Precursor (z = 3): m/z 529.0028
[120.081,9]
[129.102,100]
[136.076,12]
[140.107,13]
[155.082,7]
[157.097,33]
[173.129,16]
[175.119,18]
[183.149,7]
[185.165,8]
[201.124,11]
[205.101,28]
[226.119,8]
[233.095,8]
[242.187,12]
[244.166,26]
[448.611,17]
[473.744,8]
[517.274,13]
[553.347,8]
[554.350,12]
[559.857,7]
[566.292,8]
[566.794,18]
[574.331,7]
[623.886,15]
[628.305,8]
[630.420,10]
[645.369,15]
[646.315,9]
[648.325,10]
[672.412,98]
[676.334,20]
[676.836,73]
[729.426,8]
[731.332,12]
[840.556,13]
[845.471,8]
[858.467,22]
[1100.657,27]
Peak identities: {"244.166": "y2", "559.857": "y9^2+", "623.886": "y11^2+", "672.412": "y12^2+", "448.611": "y12^3+", "242.187": "b2", "129.102": "y1-H2O", "226.119": "int. PGA"}
First choice: LKPGAPLRPK[+56.0262]LNPK
Confidence: unlikely, 35%
Not ruled out: another sequence or form (likely, 65%)

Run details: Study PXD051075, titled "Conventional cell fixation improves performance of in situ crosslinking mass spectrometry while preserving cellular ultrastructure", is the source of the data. Species listed for the study: Escherichia coli and Homo sapiens. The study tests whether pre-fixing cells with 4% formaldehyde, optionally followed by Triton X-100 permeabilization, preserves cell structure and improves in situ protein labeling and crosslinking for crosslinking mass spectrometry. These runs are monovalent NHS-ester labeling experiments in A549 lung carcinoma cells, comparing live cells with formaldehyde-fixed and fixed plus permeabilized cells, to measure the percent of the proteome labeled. Sample conditions: strain: A549; material: cells; treatment: no fixation; dose: 1 mM labeling reagent; time: 30 min labeling; medium: Ham's F-12K with 10% FBS. Proteolysis: trypsin. Peptides were fragmented with HCD and the spectra were recorded on Orbitrap Eclipse.